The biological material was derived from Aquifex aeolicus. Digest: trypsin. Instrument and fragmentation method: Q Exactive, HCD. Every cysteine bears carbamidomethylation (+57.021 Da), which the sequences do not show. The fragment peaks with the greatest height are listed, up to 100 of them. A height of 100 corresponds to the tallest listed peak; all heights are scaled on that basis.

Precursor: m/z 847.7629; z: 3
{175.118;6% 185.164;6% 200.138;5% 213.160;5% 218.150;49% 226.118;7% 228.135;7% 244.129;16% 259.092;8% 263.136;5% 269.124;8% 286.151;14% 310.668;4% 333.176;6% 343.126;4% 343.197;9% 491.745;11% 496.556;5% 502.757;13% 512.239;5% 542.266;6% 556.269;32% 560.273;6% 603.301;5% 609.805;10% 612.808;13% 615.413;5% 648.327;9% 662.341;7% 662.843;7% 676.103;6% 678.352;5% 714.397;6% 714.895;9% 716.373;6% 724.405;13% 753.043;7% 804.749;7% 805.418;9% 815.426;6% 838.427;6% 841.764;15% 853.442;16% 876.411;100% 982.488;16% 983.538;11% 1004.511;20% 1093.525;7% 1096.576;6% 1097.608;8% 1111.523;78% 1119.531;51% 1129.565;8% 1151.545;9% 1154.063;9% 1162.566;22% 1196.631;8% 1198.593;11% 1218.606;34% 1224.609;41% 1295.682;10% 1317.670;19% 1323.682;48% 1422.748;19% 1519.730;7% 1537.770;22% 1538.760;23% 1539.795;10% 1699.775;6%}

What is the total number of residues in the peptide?
Residues: 22.

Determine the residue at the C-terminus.
Lysine, K.

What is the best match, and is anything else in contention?
ERPEIVEEELVVDKPMSVEDAK [0.99]

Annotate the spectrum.
876.41 y(8); 1111.52 b(9); 1119.53 y(10); 218.15 y(2); 1323.68 b(11); 1224.61 b(10); 1218.61 y(11); 556.27 b(9)++; 1162.57 b(20)++; 1537.77 b(13); 1004.51 y(9); 1422.75 b(12); 1317.67 y(12); 853.44 b(7); 982.49 b(8); 244.13 int(DK); 841.76 prec-H2O+++; 286.15 b(2); 502.76 y(9)++; 612.81 b(10)++; 724.41 b(6); 491.75 b(8)++; 609.81 y(11)++; 1295.68 a(11); 343.20 int(VDK); 648.33 y(6); 1154.06 b(20)-NH3++; 259.09 int(EE); 269.12 b(2)-NH3; 662.84 b(11)++ M+1; 662.34 b(11)++; 804.75 y(21)+++; 1093.53 b(9)-H2O; 185.16 int(IV-CO); 333.18 y(3); 560.27 y(10)++; 213.16 int(IV); 200.14 y(2)-H2O; 512.24 b(4)